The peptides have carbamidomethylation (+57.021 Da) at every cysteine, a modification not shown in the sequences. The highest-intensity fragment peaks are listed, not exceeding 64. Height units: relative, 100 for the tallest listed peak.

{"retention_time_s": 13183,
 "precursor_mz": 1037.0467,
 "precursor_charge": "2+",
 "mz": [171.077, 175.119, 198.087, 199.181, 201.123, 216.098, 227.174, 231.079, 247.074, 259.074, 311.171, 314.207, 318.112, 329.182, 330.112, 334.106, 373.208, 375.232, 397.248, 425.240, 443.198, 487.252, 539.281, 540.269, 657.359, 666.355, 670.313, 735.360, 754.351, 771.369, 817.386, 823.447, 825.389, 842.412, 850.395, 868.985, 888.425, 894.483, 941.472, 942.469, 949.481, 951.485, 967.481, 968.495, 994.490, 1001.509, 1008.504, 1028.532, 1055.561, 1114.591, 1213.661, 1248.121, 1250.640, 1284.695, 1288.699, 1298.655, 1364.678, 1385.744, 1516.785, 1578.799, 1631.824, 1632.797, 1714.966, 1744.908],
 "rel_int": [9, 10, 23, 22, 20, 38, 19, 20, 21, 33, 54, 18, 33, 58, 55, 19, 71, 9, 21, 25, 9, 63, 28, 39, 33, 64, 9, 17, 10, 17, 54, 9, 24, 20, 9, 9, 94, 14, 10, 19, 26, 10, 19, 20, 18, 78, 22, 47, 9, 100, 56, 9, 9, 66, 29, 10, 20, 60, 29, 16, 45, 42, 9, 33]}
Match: QSILDMTAVLLACGINPEK
Certainty: 90%
Elemental formula: C89H153N23O29S2
Calculated mass: 2072.0646 Da
Error: +6.9 ppm
Intensity explained: 65%
From protein: Tryptophan--tRNA ligase, mitochondrial (WARS2, Q9UGM6)
Location: 90-108
Organism: Homo sapiens
Precursor neutral mass: 2072.079 Da
Fragment ions:
373.208 → y3
487.252 → y4
657.359 → y6
817.386 → y7
888.425 → y8
1001.509 → y9
1114.591 → y10
1213.661 → y11
1284.695 → y12
1385.744 → y13
1516.785 → y14
1631.824 → y15
1744.908 → y16
216.098 → b2
329.182 → b3
198.087 → b2-H2O
311.171 → b3-H2O
425.240 → b4-NH3
539.281 → b5-H2O
540.269 → b5-NH3
771.369 → b7-H2O
842.412 → b8-H2O
941.472 → b9-H2O
1028.532 → parent-NH3++
199.181 → internal IL-CO
201.123 → internal SI
227.174 → internal IL
247.074 → internal DM
314.207 → internal SIL

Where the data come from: The sample material stems from Homo sapiens. Sample conditions: strain: LoVo. Proteolysis: trypsin. Fragmentation by HCD.